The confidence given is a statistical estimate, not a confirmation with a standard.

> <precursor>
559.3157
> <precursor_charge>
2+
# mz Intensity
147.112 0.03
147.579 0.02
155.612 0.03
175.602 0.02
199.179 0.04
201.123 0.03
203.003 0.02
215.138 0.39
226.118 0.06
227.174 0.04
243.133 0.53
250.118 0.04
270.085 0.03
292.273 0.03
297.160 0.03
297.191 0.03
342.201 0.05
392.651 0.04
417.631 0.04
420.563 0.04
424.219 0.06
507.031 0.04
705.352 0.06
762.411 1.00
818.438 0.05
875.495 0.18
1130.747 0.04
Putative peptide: LELPQINYK, highly likely
Modifications: none; Theoretical neutral mass: 1116.6179 Da; Backbone bonds with an ion: 4 of 8; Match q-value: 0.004; From protein: Protein flightless-1 homolog (FLII, Q13045); Measured neutral mass: 1116.617 Da
Peak assignments:
mz,ion
147.112,y1
424.219,y3
762.411,y6
875.495,y7
243.133,b2
215.138,a2
226.118,int PQ

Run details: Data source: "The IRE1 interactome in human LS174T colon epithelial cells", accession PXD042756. Taxon: Homo sapiens. Sample details: strain: LS174T; material: colon epithelial cell line. Enzyme used for proteolysis: trypsin. What were the spectra measured on? Q Exactive. Where isotope peaks gave a fragment's charge, it was converted to its singly charged m/z.